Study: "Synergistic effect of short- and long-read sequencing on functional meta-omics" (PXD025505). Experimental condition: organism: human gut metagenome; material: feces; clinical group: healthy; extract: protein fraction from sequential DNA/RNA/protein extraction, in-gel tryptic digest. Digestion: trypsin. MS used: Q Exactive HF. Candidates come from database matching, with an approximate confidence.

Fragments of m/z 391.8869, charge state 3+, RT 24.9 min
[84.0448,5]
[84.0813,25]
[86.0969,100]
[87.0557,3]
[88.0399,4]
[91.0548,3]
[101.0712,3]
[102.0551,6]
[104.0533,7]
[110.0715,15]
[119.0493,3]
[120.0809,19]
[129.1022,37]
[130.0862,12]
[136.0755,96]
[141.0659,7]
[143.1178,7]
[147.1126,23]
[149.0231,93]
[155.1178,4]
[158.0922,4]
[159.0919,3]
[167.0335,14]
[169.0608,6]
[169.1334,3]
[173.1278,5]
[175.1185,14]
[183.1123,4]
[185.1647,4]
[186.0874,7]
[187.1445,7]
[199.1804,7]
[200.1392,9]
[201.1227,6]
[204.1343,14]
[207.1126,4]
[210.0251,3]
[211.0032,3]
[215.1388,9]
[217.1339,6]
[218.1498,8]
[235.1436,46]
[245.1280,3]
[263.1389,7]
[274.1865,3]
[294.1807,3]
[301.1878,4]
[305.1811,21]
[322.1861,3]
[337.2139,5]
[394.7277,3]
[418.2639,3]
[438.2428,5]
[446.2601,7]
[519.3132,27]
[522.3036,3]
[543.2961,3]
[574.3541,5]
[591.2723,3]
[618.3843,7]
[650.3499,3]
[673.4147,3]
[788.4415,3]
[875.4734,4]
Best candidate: ANLSDVKVEAK
Assignment confidence: 99%
Mods: none; Calculated mass: 1172.6401 Da; Error: -1.0 ppm; Explained intensity: 37%; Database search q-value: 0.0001; Residues the ladder does not order: A1-N2, V8-E9
Marked peaks: Imm-E-H2O at 84.04, Imm-K-NH3 at 84.08, Imm-L/I at 86.10, Imm-N at 87.06, Imm-D at 88.04, Imm-E at 102.06, y1-H2O at 129.10, y1-NH3 at 130.09, y1 at 147.11, a2 at 158.09, b2-NH3 at 169.06, b2 at 186.09, y2-H2O at 200.14, y2-NH3 at 201.12, y2 at 218.15, y6^2+ at 337.21, y7^2+ at 394.73, y8^2+ at 438.24, y4 at 446.26, y10-NH3^2+ at 543.30, y5 at 574.35, y6 at 673.41, y7 at 788.44, y8 at 875.47